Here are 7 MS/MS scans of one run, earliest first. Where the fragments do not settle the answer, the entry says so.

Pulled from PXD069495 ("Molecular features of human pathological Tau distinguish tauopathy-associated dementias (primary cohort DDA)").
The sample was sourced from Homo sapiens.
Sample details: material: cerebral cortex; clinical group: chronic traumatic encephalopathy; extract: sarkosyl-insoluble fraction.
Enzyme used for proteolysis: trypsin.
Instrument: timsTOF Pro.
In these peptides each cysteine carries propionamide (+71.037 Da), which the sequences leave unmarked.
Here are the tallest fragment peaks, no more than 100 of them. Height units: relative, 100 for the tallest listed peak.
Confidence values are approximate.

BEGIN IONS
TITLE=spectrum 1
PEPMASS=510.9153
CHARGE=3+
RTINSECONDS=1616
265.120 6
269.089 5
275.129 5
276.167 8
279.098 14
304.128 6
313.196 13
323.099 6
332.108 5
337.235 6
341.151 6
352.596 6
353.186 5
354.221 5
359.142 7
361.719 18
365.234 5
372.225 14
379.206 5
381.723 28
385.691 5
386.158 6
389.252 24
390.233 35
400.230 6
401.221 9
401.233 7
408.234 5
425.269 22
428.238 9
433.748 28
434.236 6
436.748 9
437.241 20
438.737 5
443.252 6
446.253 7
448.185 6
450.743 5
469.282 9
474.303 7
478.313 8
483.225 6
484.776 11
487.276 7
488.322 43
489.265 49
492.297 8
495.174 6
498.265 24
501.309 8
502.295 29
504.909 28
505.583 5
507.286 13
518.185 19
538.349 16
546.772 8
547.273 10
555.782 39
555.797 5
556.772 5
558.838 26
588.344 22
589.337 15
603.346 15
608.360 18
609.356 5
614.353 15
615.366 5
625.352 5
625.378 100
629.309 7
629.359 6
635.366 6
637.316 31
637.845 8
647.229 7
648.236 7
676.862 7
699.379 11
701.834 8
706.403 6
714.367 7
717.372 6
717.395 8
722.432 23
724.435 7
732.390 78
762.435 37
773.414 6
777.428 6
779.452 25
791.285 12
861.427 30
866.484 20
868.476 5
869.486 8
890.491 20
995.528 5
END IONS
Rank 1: QEYDESGPSIVHR[+14.0157]
Conf.: 85%
Also possible: none found
Ions assigned:
425.27: y3
538.35: y4
625.38: y5
313.20: y5(2+)
722.43: y6
361.72: y6(2+)
779.45: y7
390.23: y7(2+)
866.48: y8
433.75: y8(2+)
995.53: y9
498.27: y9(2+)
555.78: y10(2+)
637.32: y11(2+)
701.83: y12(2+)
408.23: y3-NH3
608.36: y5-NH3
762.44: y7-NH3
381.72: y7-NH3(2+)
489.27: y9-H2O(2+)
546.77: y10-H2O(2+)
547.27: y10-NH3(2+)
518.19: b4-H2O
647.23: b5-H2O
791.29: b7-H2O
504.91: p-H2O(3+)
279.10: int(YD)
332.11: int(DES)
495.17: int(YDES)

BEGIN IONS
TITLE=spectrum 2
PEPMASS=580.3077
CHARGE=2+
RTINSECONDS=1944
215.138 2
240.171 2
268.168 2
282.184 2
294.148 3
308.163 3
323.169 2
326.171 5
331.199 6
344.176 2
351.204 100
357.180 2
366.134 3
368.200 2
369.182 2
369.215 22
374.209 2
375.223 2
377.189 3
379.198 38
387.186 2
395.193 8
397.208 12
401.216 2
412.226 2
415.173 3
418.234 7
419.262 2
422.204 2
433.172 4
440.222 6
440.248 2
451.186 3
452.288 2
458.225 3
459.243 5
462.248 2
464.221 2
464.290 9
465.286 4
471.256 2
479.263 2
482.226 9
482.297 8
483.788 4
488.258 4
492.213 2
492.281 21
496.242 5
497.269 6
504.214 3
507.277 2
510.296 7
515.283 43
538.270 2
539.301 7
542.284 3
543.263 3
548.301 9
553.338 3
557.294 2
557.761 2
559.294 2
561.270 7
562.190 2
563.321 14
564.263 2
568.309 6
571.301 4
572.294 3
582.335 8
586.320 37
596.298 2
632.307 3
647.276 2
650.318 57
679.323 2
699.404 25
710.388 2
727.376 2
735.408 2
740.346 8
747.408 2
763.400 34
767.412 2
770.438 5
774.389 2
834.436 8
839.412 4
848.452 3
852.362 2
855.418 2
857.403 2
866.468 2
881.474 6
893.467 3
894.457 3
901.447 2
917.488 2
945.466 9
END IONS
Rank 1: EIT[-18.0106]ALAPSTM[+15.9949]K
Conf.: 80%
Also possible: E[-18.0106]ITALAPSTM[+15.9949]K (10%)
Localization is not certain.
Ions assigned for the first candidate:
294.15: y2
395.19: y3
482.23: y4
650.32: y6
763.40: y7
834.44: y8
917.49: y9
459.24: y9(2+)
326.17: b3
397.21: b4
510.30: b5
866.47: b9
331.20: y3-CH4SO
377.19: y3-H2O
464.22: y4-H2O
515.28: y5-CH4SO
561.27: y5-H2O
586.32: y6-CH4SO
632.31: y6-H2O
699.40: y7-CH4SO
770.44: y8-CH4SO
507.28: y10-NH3(2+)
308.16: b3-H2O
379.20: b4-H2O
492.28: b5-H2O
563.32: b6-H2O
747.41: b8-H2O
848.45: b9-H2O
215.14: a2
369.22: a4
482.30: a5
571.30: p-H2O(2+)
268.17: int(IT[-18.0106]A)
433.17: int(PSTM[+15.9949])

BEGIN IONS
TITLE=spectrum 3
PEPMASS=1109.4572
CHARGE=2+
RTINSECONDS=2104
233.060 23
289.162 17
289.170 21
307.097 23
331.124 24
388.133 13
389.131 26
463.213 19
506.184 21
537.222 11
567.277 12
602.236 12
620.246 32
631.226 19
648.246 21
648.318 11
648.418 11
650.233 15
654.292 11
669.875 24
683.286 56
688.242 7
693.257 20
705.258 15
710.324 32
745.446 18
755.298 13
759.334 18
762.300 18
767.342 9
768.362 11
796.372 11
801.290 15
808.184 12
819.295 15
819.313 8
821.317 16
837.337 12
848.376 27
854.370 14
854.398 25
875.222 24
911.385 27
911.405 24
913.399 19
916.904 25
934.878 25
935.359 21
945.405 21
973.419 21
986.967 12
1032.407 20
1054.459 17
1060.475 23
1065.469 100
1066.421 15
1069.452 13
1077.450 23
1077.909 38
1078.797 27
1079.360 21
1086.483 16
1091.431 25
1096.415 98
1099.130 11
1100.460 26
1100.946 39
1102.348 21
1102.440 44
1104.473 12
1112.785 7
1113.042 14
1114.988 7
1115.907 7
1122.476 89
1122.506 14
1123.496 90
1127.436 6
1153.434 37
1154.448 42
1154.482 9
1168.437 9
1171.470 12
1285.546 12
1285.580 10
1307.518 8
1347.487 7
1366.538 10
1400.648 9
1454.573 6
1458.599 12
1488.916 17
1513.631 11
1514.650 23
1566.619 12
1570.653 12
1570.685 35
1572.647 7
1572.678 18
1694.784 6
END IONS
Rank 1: [+27.9949]-NMGGPYGGGNYGPGGSGGSGGYGGR
Conf.: 80%
Also possible: none found
Ions assigned:
289.16: y3
710.32: y8
767.34: y9
854.37: y10
911.41: y11
1065.47: y13
1122.51: y14
1285.55: y15
1513.63: y18
1570.65: y19
388.13: b4
648.25: b6
705.26: b7
762.30: b8
819.31: b9
1096.42: b11
1153.43: b12
1307.52: b14
837.34: y10-NH3
1104.47: y14-H2O
631.23: b6-NH3
688.24: b7-NH3
801.29: b9-H2O
1347.49: b15-NH3
620.25: a6
1100.46: p-H2O(2+)
1100.95: p-NH3(2+)

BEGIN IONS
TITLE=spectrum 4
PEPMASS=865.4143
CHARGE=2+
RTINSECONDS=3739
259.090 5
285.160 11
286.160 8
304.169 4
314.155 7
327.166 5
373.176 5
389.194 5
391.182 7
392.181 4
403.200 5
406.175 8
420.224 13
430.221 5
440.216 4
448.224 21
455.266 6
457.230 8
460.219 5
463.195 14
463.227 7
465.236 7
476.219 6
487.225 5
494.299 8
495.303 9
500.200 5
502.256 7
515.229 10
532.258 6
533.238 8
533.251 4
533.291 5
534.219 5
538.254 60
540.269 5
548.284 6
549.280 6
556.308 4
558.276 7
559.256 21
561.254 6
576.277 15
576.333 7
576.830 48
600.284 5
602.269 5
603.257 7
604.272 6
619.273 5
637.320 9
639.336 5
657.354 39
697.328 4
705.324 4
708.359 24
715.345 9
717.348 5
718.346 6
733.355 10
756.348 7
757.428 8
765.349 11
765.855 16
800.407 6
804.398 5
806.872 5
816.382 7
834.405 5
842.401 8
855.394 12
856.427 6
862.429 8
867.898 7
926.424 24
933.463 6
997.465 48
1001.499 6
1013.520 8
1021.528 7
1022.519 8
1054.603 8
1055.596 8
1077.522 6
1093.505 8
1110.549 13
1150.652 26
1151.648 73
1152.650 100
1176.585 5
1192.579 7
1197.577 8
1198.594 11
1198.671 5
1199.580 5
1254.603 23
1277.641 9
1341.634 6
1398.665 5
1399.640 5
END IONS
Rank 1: VTMGSGSLAAM[+15.9949]AVFEDK
Conf.: 99%
Also possible: none found
Ions assigned:
391.18: y3
538.25: y4
637.32: y5
708.36: y6
855.39: y7
926.42: y8
997.47: y9
1110.55: y10
1197.58: y11
1254.60: y12
1341.63: y13
1398.67: y14
765.35: y15(2+)
476.22: b5
533.24: b6
733.36: b8
804.40: b9
1093.51: b12
1192.58: b13
373.18: y3-H2O
862.43: y8-CH4SO
933.46: y9-CH4SO
1277.64: y13-CH4SO
756.35: y15-H2O(2+)
806.87: y16-H2O(2+)
314.16: b3-H2O
515.23: b6-H2O
602.27: b7-H2O
715.35: b8-H2O
304.17: a3
448.22: a5
403.20: int(LAAM[+15.9949])
765.86: y15(2+) M+1

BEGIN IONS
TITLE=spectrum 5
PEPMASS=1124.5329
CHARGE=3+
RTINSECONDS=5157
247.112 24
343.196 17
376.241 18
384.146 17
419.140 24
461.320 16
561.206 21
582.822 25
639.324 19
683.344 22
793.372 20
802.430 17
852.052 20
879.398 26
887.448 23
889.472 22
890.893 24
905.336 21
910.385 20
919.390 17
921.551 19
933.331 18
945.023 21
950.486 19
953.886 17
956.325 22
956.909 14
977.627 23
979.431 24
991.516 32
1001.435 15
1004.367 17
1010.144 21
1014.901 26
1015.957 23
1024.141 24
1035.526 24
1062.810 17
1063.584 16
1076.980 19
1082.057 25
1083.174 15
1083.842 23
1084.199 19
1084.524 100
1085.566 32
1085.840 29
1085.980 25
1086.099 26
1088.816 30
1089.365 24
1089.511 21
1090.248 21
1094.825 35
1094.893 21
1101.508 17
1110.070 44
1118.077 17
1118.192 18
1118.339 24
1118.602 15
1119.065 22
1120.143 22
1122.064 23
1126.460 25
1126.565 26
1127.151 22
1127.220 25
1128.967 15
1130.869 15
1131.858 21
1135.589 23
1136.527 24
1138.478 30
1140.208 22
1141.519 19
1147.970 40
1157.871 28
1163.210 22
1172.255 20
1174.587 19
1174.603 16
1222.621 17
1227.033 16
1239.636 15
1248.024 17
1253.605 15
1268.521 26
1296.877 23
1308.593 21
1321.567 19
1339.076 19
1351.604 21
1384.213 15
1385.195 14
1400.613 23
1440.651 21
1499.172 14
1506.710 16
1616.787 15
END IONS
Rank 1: no peptide assigned

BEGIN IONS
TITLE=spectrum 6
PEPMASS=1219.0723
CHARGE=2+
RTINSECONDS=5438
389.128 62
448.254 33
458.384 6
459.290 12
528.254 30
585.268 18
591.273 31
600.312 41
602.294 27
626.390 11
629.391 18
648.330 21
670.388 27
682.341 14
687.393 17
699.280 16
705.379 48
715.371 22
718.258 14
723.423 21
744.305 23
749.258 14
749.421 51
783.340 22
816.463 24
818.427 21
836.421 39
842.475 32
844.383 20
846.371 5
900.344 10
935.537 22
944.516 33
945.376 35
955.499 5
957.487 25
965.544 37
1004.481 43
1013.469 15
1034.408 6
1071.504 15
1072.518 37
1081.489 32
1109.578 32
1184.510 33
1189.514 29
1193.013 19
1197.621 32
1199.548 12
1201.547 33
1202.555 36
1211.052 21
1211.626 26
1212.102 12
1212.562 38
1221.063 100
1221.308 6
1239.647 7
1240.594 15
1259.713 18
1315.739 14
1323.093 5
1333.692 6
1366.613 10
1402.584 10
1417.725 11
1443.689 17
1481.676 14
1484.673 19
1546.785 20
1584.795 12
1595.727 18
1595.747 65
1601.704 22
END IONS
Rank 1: EGSDVANAVLDGADCIMLSGETAK
Conf.: 45%
Also possible: none found
Ions assigned:
705.38: y7
836.42: y8
1366.61: y13
1481.68: y14
389.13: b4
744.31: b8
1071.50: b11
1199.55: b13
1601.70: b16

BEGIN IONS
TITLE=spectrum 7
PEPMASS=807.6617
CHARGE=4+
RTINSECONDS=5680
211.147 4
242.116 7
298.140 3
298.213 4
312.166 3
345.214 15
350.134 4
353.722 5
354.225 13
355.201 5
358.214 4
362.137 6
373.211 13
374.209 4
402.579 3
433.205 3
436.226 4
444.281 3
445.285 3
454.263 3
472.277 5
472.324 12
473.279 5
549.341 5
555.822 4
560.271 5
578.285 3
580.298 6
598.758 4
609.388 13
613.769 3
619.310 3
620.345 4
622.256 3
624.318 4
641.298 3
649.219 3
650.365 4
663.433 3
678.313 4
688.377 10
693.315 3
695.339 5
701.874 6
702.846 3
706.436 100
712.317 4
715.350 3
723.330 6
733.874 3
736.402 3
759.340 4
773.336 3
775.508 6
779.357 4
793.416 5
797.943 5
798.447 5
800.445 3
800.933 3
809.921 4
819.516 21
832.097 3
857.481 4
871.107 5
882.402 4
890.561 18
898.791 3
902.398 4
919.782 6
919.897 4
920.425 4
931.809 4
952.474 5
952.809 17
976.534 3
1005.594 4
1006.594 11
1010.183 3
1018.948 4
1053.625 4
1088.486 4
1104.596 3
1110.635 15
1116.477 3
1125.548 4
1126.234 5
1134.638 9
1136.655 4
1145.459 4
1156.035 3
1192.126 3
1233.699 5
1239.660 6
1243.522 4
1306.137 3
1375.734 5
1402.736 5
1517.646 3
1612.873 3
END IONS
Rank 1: TTGIVM[+15.9949]DSGDGVTH[+15.9949]IVPIYEGYALPHAILR
Conf.: 20%
Also possible: TTGIVM[+15.9949]DSGDGVTHIVP[+15.9949]IYEGYALPHAILR (15%)
Localization is not certain.
Ions assigned for the first candidate:
472.32: y4
609.39: y5
706.44: y6
353.72: y6(2+)
819.52: y7
890.56: y8
1053.63: y9
1110.64: y10
555.82: y10(2+)
1239.66: y11
620.35: y11(2+)
1402.74: y12
701.87: y12(2+)
1612.87: y14
832.10: y23(3+)
952.47: y26(3+)
373.21: b4
472.28: b5
619.31: b6
345.21: y6-NH3(2+)
797.94: y14-H2O(2+)
798.45: y14-NH3(2+)
242.12: b3-H2O
355.20: b4-H2O
454.26: b5-H2O
693.32: b14-H2O(2+)
444.28: a5
298.21: int(AIL)
350.13: int(YEG)
362.14: int(VM[+15.9949]D)
374.21: int(PIY)
560.27: int(PIYEG)
723.33: int(PIYEGY)